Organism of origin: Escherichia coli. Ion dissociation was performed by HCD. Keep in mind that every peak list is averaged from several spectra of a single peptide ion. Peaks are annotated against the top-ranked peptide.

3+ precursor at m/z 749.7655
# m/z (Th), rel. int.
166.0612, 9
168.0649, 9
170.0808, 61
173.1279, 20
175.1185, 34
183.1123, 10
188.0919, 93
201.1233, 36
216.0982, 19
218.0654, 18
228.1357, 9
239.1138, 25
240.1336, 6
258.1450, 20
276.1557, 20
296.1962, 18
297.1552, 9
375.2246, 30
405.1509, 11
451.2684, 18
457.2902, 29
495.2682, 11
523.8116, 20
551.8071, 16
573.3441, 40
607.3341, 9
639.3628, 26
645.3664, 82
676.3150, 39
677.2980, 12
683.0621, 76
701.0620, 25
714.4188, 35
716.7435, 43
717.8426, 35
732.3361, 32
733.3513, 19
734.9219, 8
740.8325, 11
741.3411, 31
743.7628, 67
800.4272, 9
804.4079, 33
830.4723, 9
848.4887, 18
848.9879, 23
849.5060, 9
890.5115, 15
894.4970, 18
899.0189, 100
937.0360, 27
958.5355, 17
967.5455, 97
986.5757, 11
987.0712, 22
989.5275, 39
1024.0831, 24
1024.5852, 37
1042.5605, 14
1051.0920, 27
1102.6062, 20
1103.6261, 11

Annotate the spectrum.
ion	m/z
y2+	276.1557
y3+	375.2246
y6+	676.3150
y7+	804.4079
y9+	989.5275
y9++	495.2682
y10+	1102.6062
y10++	551.8071
y14++	734.9219
y16++	848.4887
y17++	899.0189
y18++	967.5455
y18+++	645.3664
y19++	1024.0831
y19+++	683.0621
y20+++	716.7435
b2+	201.1233
b4+	451.2684
b10++	523.8116
b11++	573.3441
b18++	937.0360
b19++	986.5757
b20++	1051.0920
y2-H2O+	258.1450
y17-NH3++	890.5115
y18-H2O++	958.5355
b2-H2O+	183.1123
b3-H2O+	296.1962
a2+	173.1279
precursor-H2O+++	743.7628
int. HT	239.1138
y16++ M+1	848.9879
b19++ M+1	987.0712
y19++ M+1	1024.5852
y10+ M+1	1103.6261

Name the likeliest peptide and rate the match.
VTIHTARPGIVIGKKGEDVEK, 99%